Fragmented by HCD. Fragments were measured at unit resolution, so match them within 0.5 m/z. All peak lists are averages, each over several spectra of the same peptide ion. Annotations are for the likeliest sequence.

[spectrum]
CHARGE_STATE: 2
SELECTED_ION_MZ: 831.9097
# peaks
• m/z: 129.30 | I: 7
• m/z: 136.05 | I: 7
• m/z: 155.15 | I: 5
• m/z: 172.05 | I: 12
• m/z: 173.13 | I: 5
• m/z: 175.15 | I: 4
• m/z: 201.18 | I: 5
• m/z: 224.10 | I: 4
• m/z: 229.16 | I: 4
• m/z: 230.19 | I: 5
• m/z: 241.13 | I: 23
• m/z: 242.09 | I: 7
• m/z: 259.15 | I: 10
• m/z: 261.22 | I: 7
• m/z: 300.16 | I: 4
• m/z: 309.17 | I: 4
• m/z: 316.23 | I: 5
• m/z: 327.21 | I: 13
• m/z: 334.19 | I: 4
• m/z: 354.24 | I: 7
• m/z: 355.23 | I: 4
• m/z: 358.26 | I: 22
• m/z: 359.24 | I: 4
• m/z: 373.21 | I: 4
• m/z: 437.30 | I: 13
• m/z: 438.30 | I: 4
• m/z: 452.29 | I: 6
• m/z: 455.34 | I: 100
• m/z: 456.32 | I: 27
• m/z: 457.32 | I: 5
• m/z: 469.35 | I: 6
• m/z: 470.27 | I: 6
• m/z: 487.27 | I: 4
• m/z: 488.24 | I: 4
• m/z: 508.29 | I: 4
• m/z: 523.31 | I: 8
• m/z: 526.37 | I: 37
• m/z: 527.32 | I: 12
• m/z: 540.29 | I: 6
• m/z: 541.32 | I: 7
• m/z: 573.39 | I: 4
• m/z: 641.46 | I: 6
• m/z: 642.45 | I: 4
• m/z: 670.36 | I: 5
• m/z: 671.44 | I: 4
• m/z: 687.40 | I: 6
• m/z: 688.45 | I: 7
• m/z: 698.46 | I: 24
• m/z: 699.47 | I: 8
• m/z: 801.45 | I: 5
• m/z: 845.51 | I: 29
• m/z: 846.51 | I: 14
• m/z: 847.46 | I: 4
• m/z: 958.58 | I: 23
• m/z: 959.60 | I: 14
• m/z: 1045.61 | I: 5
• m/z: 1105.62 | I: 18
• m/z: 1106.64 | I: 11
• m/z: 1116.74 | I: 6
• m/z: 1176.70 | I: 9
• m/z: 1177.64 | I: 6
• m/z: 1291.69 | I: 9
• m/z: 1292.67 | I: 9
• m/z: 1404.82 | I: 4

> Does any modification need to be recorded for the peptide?
No, none.

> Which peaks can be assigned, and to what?
261.22 [y3 +GGK]; 358.26 [y4 +P]; 455.34 [y5 +P]; 526.37 [y6 +A]; 641.46 [y7 +D]; 698.46 [y8 +G]; 845.51 [y9 +F]; 958.58 [y10 +L]; 1105.62 [y11 +F]; 1176.70 [y12 +A]; 1291.69 [y13 +D]; 1404.82 [y14 +L]; 172.05 [b2 +NG]; 259.15 [b3 +S]; 487.27 [b5 +LD]; 437.30 [y5-H2O]; 508.29 [y6-H2O]; 155.15 [b2-NH3]; 241.13 [b3-H2O]; 354.24 [b4-H2O]; 469.35 [b5-H2O]; 540.29 [b6-H2O]; 541.32 [b6-NH3]; 687.40 [b7-H2O]; 688.45 [b7-NH3]; 801.45 [b8-NH3]; 359.24 [y4 isotope]; 456.32 [y5 isotope]; 527.32 [y6 isotope]; 699.47 [y8 isotope]; 846.51 [y9 isotope]; 959.60 [y10 isotope]; 1106.64 [y11 isotope]; 1177.64 [y12 isotope]

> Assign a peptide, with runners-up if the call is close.
NGSLDAFLFGDAPPGGK [99%]

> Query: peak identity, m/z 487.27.
m/z 487.27 is assigned as b5, that is, the first 5 residues (NGSLD), charge 1+.

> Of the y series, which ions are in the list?
y3, y4, y5, y6, y7, y8, y9, y10, y11, y12, y13 and y14.

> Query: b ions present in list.
b2, b3 and b5.

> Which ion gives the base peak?
m/z 455.34 corresponds to y5, i.e. the last 5 residues (PPGGK), charge 1+.